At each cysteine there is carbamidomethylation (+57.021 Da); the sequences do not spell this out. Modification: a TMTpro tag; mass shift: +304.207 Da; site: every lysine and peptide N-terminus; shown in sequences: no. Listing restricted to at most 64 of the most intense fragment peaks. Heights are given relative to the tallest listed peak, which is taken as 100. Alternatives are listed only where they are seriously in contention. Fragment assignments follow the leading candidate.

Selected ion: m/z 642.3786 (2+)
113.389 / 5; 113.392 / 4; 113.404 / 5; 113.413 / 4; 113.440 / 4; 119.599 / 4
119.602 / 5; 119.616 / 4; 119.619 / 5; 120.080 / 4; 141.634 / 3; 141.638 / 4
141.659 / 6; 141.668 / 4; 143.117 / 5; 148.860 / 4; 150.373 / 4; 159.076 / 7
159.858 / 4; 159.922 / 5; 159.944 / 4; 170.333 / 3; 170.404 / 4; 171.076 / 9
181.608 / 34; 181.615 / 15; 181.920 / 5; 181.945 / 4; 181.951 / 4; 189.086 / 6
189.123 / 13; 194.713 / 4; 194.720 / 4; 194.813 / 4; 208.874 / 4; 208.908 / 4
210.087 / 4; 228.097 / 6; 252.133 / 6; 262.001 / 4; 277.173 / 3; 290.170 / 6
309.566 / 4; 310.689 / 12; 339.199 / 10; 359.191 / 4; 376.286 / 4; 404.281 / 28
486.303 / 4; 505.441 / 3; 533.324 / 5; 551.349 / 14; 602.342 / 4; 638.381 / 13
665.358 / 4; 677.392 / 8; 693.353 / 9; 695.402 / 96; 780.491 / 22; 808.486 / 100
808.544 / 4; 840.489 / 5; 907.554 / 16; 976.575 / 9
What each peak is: [(189.123, "y2"), (290.170, "y3"), (404.281, "b1"), (551.349, "b2"), (638.381, "b3"), (695.402, "b4"), (808.486, "b5"), (907.554, "b6"), (359.191, "y4-18"), (677.392, "b4-18"), (976.575, "b7-18"), (376.286, "a1"), (780.491, "a5"), (159.076, "int TG"), (171.076, "int ST-18"), (189.086, "int ST"), (120.080, "F immonium")]
Sequence: VFSGLVSTGL (99%)
Mods: only the fixed ones
Calculated monoisotopic mass: 1282.7457 Da
Mass error: -2.4 ppm
Explained intensity: 58%
Cleavages seen: 8 of 9
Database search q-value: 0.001
Source protein: Elongation factor 2 (EEF2, P13639)
Residues: 416-425
Taxon: Homo sapiens
Neutral mass: 1282.743 Da
Residues the ladder does not order: G9-L10

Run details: The sample analysed here came from Homo sapiens. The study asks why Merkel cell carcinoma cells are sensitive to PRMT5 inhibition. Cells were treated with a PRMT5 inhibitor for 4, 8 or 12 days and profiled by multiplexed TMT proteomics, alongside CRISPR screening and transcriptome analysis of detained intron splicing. Experimental condition: material: Merkel cell carcinoma cells. Digestion protease: trypsin. Fragmentation: HCD; instrument: Orbitrap Eclipse.